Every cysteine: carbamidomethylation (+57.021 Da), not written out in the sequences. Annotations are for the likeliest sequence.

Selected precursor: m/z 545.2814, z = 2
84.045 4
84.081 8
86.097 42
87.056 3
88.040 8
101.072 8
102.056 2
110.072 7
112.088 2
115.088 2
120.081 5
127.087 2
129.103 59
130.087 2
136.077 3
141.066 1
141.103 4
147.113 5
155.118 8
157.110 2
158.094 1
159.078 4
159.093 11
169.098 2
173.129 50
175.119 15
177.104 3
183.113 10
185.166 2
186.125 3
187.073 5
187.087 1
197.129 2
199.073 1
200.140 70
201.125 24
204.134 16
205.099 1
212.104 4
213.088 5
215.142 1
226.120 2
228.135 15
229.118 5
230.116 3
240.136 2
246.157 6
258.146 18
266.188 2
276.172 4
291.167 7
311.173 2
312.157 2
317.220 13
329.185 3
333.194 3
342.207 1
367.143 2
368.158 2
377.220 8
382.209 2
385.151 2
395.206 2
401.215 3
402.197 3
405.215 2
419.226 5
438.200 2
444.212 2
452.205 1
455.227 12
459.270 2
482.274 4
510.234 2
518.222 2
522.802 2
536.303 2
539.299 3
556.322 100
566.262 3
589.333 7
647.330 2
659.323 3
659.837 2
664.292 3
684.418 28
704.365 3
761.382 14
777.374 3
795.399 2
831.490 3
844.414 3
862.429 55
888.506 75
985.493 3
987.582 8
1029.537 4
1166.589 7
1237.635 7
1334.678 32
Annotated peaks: y1 = 147.113; y2 = 204.134; y3 = 291.167; y4 = 419.226; y6 = 589.333; y7 = 704.365; y8 = 761.382; y9 = 862.429; b2 = 228.135; b3 = 329.185; y1-18 = 129.103; y1-17 = 130.087; y2-18 = 186.125; y4-18 = 401.215; y4-17 = 402.197; y5-17^2 = 258.146; y9-18 = 844.414; b3-18 = 311.173; b3-17 = 312.157; a1 = 87.056; a2 = 200.140; immonium Q-17 = 84.045; immonium K-17 = 84.081; immonium L/I = 86.097; immonium D = 88.040; immonium Q = 101.072
First choice: NITGDGLQSGK
Probability correct: 0.99
Other candidates: none
Chemical formula: C44H76N14O18
Monoisotopic mass: 1088.5462 Da
Explained intensity: 40%
From protein: Flagellum-specific ATP synthase (fliI, A0AB37VE07)
Precursor neutral mass: 1088.548 Da

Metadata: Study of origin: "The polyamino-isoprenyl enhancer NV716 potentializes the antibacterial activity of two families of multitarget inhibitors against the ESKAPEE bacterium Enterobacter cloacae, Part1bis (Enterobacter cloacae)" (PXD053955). Material from Enterobacter cloacae was analysed. Sample conditions: strain: ATCC 23355; material: cell lysate; extract: streptavidin enrichment of click-labelled proteins. Protein digestion was performed with trypsin. Spectra were acquired on Q Exactive Plus. The software merged each recognised isotope cluster into one peak at charge 1.